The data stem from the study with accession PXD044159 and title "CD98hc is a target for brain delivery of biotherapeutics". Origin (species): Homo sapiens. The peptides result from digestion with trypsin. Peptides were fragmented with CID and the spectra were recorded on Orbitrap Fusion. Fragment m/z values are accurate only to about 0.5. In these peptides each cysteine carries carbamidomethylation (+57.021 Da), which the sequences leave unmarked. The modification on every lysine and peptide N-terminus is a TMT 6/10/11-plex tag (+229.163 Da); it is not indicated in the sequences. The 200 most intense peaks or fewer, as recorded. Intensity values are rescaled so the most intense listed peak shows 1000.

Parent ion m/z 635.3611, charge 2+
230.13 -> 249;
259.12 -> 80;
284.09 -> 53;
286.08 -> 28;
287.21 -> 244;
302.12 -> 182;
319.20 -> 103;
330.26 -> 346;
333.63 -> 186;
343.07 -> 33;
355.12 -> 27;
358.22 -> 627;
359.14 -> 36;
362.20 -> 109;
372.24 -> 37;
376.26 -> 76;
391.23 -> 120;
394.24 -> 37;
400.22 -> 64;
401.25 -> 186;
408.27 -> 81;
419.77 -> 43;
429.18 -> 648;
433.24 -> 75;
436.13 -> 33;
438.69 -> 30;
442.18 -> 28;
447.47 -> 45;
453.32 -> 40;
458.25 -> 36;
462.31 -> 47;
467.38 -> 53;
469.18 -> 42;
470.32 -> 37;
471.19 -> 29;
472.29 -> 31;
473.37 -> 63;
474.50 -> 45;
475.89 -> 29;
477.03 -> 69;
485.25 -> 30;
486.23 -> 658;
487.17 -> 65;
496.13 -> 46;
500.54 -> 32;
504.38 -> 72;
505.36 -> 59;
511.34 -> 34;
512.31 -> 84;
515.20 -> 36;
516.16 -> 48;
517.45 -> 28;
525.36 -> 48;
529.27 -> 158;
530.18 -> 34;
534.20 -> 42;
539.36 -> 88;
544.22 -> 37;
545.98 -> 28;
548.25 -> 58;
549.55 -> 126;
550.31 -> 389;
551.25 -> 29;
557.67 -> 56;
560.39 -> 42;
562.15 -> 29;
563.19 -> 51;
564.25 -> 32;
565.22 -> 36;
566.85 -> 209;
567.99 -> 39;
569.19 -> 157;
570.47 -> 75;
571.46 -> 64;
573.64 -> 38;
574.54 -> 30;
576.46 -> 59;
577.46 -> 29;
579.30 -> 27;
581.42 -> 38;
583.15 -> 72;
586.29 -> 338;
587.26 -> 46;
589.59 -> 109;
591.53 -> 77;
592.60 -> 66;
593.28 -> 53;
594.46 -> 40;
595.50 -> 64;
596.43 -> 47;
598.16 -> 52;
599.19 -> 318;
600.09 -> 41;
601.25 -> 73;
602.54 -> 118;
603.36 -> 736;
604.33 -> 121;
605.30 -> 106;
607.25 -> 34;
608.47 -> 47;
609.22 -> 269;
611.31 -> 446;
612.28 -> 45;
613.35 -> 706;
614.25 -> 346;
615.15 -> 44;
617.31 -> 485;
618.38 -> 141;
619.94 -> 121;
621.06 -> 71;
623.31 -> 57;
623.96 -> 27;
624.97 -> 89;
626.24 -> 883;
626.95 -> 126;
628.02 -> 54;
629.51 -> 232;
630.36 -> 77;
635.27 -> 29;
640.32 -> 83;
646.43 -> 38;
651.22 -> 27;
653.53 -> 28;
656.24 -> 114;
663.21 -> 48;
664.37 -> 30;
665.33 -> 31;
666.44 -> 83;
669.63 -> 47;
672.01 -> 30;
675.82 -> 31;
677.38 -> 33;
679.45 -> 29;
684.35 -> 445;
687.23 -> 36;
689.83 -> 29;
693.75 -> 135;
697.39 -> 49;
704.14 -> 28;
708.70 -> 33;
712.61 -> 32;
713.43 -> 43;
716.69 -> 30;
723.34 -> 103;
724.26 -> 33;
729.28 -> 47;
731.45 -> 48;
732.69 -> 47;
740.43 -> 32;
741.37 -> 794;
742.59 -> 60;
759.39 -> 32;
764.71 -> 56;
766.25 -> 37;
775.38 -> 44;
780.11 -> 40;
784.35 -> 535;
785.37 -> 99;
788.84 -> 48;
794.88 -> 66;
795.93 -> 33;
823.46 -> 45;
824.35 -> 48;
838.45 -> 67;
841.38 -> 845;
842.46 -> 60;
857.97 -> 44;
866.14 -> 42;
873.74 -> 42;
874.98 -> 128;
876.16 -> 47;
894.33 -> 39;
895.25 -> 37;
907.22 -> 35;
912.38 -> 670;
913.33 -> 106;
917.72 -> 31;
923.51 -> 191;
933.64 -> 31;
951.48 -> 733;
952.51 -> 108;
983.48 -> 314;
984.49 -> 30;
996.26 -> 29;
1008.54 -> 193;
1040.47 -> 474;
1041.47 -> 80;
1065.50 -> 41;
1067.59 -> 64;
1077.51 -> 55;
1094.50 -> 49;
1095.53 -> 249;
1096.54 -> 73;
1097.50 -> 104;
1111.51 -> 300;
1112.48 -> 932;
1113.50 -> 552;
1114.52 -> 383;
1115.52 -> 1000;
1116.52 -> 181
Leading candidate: GAAGPTGPIGSR - 99%
Modified residues: only the fixed ones; Elemental formula: C51[13C]4H93N16[15N]O17; Measured neutral mass: 1268.708 Da
Peak labels:
mz,ion
319.20,y3
529.27,y5
586.29,y6
784.35,y8
841.38,y9
912.38,y10
983.48,y11
287.21,b1
358.22,b2
429.18,b3
486.23,b4
684.35,b6
741.37,b7
838.45,b8
951.48,b9
1008.54,b10
1095.53,b11
302.12,y3-NH3
723.34,b7-H2O
1077.51,b11-H2O
259.12,a1
330.26,a2
401.25,a3
458.25,a4
923.51,a9
626.24,precursor-H2O++
359.14,b2 M+1
487.17,b4 M+1
530.18,y5 M+1
587.26,y6 M+1
724.26,b7-H2O M+1
785.37,y8 M+1
842.46,y9 M+1
913.33,y10 M+1
952.51,b9 M+1
984.49,y11 M+1
1096.54,b11 M+1